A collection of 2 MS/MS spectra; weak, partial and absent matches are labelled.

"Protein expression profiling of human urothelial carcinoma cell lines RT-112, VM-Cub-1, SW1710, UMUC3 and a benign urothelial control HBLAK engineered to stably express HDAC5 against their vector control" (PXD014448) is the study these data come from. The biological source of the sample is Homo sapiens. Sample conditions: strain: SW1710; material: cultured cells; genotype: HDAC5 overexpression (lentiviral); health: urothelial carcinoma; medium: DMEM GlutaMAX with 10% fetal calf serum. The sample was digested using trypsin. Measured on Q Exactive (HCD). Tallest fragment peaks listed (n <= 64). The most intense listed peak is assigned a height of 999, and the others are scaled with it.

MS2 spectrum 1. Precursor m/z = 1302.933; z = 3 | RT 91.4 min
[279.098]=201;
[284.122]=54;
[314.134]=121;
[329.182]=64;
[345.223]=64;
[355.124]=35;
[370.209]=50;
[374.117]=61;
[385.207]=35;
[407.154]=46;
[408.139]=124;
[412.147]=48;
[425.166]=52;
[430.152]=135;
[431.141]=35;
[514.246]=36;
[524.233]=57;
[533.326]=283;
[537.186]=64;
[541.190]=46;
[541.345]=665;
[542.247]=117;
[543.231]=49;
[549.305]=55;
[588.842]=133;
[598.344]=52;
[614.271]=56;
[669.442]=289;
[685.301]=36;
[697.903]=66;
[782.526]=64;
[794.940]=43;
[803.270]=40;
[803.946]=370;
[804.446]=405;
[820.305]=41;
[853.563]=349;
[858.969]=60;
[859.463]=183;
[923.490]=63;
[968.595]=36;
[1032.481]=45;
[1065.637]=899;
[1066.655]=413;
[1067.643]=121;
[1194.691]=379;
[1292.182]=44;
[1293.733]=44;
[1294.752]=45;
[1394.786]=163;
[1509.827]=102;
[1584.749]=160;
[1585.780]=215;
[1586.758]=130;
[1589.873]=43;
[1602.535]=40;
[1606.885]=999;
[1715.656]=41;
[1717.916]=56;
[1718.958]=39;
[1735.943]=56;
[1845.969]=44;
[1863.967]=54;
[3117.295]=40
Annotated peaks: 279.10 b2, 284.12 int(PDA), 314.13 int(PDT), 329.18 int(LSQ), 345.22 y3, 370.21 int(QLQ), 374.12 int(DEE), 407.15 int(QDY), 408.14 b3, 431.14 int(DEEG), 533.33 y10++, 537.19 b4, 541.35 y5, 542.25 int(PDTVE), 588.84 y11-H2O++, 669.44 y6, 697.90 y13++, 782.53 y7, 794.94 y15-H2O++, 803.95 y15++, 804.45 y15++ M+1, 853.56 y8, 859.46 y16-H2O++, 923.49 y17-H2O++, 968.60 y9, 1065.64 y10, 1194.69 y11, 1292.18 y23++, 1293.73 y12, 1394.79 y13, 1509.83 y14, 1589.87 y15-NH3, 1602.54 b14, 1606.89 y15, 1717.92 y16-H2O, 1735.94 y16, 1845.97 y17-H2O, 1863.97 y17
Peptide call: YDEEGGGEEDQDYDLSQLQQ[Deamidated]PDTVEPDAIKPVGIR, 0.80; alternatively YDEEGGGEEDQDYDLSQLQ[Deamidated]QPDTVEPDAIKPVGIR, 0.10; alternatively YDEEGGGEEDQDYDLSQLQQPDTVEPDAIKPVGIR at M+1, 0.10

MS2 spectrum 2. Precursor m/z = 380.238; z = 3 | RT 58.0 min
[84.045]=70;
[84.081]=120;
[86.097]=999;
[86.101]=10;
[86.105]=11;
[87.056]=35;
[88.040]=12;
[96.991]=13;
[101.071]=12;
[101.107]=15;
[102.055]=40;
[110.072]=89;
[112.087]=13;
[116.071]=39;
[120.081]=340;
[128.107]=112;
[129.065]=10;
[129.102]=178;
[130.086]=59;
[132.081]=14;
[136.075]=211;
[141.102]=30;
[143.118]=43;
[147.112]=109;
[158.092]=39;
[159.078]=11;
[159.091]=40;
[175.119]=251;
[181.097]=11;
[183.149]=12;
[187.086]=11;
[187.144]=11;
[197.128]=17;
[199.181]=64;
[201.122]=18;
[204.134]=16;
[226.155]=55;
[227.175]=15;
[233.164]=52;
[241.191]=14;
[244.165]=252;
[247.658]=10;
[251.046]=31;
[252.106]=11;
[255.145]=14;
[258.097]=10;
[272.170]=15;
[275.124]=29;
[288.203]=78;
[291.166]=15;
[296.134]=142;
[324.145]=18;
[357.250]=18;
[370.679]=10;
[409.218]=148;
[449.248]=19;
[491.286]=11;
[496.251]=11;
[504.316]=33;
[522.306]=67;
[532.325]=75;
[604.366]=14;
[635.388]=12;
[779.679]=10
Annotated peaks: 84.08 imm(K-NH3), 86.10 imm(L/I), 101.11 imm(K), 110.07 imm(H), 120.08 imm(F), 129.10 y1-H2O, 130.09 y1-NH3, 147.11 y1, 159.08 b1, 199.18 int(IL-CO), 226.16 y2-H2O, 227.18 int(IL), 244.17 y2, 296.13 b2, 357.25 y3, 409.22 b3, 504.32 y4, 522.31 b4, 635.39 b5
Peptide call: [Carbamidomethyl]-THILLFLPK, 0.50; alternatively TH[Carbamidomethyl]ILLFLPK, 0.35
The fragments leave the site open.